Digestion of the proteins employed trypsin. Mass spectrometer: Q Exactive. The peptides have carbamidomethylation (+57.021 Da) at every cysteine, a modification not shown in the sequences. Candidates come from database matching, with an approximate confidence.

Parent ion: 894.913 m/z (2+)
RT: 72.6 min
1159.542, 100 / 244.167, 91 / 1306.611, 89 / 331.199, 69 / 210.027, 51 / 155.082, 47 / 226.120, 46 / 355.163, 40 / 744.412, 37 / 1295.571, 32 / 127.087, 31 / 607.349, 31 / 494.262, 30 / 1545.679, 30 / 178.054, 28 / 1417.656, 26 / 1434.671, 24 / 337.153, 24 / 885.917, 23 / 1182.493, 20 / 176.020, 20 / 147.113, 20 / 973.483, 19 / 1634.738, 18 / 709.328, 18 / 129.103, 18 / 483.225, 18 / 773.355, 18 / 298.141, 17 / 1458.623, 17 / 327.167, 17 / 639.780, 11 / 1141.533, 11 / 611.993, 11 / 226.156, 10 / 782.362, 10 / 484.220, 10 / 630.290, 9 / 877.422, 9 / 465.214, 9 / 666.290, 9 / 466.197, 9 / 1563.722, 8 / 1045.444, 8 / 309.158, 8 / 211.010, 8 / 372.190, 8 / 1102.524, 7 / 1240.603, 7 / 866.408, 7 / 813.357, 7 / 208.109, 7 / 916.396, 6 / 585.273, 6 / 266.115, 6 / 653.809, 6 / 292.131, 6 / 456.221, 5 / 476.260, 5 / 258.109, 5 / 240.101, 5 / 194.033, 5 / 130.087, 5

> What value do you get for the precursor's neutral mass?
Subtract 1.00728 from the m/z and multiply the result by 2: 1787.811 Da.

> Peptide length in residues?
16 residues long.

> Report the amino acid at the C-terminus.
It is lysine (K).

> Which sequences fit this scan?
GPAEQFGENDHIYSPK, 99%

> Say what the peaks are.
a2 = 127.087, y1-18 = 129.103, y1-17 = 130.087, y1 = 147.113, b2 = 155.082, b3-18 = 208.109, b3 = 226.120, y2-18 = 226.156, int. EQ-18 = 240.101, y2 = 244.167, int. EQ = 258.109, int. PAE = 298.141, a4 = 327.167, y3 = 331.199, b4-18 = 337.153, b4 = 355.163, b5-18 = 465.214, b5-17 = 466.197, y4-18 = 476.260, b5 = 483.225, y4 = 494.262, y5 = 607.349, b6 = 630.290, b12-17^2 = 639.780, y11^2 = 653.809, y12-17^2 = 709.328, y6 = 744.412, y13-18^2 = 773.355, y13^2 = 782.362, b15-17^2 = 813.357, y15^2 = 866.408, precursor-18^2 = 885.917, y8 = 973.483, y9 = 1102.524, y10-18 = 1141.533, y10 = 1159.542, b11 = 1182.493, b12 = 1295.571, y11 = 1306.611, y12-17 = 1417.656, y12 = 1434.671, b13 = 1458.623, b14 = 1545.679, y13 = 1563.722, y14 = 1634.738

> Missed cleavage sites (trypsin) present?
Missed sites: 0.